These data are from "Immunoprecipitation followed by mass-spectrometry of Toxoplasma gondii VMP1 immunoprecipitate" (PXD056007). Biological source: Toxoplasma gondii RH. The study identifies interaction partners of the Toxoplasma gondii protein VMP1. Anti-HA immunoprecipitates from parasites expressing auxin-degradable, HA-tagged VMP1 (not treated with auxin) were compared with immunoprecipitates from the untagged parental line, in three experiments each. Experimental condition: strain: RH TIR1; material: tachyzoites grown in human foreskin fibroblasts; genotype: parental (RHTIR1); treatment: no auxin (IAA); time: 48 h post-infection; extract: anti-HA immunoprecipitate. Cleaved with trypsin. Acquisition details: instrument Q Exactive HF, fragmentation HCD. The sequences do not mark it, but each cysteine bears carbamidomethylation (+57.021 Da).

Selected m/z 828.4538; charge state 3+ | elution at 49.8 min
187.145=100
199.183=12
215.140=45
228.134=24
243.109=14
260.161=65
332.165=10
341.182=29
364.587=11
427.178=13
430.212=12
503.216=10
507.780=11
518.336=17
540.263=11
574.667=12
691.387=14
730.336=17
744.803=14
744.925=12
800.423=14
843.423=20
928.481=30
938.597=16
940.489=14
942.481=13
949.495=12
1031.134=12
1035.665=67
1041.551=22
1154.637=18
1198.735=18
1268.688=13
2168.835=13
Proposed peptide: TIDDLKNQILNLTTDNANILLQ
Match probability: 0.90
Competing matches: none
Calculated monoisotopic mass: 2482.3279 Da; Bond coverage: 9 of 21
Fragment ions:
260.161 y2+
215.140 b2+
800.423 b7+
928.481 b8+
1041.551 b9+
1154.637 b10+
1268.688 b11+
691.387 b12++
942.481 b17++
427.178 b4-H2O+
540.263 b5-H2O+
187.145 a2+
228.134 internal-LN
243.109 internal-NQ